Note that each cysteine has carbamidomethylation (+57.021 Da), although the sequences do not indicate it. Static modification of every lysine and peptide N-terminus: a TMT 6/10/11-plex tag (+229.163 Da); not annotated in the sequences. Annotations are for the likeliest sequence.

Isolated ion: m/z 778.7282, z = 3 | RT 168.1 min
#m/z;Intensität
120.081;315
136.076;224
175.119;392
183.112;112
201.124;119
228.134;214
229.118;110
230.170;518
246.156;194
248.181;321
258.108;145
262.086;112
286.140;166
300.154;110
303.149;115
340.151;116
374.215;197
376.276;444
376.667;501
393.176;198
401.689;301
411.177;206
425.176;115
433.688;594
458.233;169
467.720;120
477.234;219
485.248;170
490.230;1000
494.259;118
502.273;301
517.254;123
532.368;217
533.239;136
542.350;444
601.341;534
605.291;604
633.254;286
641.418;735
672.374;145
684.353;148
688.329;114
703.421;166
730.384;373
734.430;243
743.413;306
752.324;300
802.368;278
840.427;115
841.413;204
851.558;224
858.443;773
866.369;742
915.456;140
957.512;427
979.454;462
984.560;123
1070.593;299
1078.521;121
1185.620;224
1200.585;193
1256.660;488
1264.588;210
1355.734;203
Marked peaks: 175.119 y1 | 246.156 y2 | 374.215 y3 | 502.273 y4 | 601.341 y5 | 730.384 y6 | 858.443 y7 | 957.512 y8 | 1070.593 y9 | 1185.620 y10 | 1256.660 y11 | 1355.734 y12 | 477.234 b2 | 605.291 b3 | 752.324 b4 | 866.369 b5 | 979.454 b6 | 1078.521 b7 | 1264.588 b9 | 485.248 y4-NH3 | 840.427 y7-H2O | 841.413 y7-NH3 | 688.329 b4-CH4SO | 802.368 b5-CH4SO | 915.456 b6-CH4SO | 1200.585 b9-CH4SO | 201.124 internal DL-CO | 228.134 internal NL | 229.118 internal DL | 258.108 internal QE | 262.086 internal M(+15.99)N | 286.140 internal VAD | 300.154 internal ADL | 230.170 cleaved tag
Putative IDs: {"SCQM(+15.99)NLVADLVQEVQQAR": "very high, 99%"}
Mass error: -1.8 ppm; Bonds covered: 16 of 17; Protein: FAS-associated death domain protein (FADD, Q13158); Protein positions: 167-184; Neutral mass: 2333.163 Da; Order not shown by the fragments: S1-C2

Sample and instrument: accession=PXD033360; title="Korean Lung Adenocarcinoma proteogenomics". Sample species: Homo sapiens. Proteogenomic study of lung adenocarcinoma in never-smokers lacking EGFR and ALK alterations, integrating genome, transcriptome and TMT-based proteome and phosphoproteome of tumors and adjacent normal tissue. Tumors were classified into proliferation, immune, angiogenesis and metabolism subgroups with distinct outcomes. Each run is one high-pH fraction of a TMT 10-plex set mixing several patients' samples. Conditions of this sample: material: lung tissue; clinical group: never-smoker lung adenocarcinoma without EGFR or ALK alteration; extract: tryptic peptides, high-pH reversed-phase fraction, global proteome; fraction: 10. Proteolysis was carried out with trypsin. Instrument = Q Exactive; fragmentation = HCD.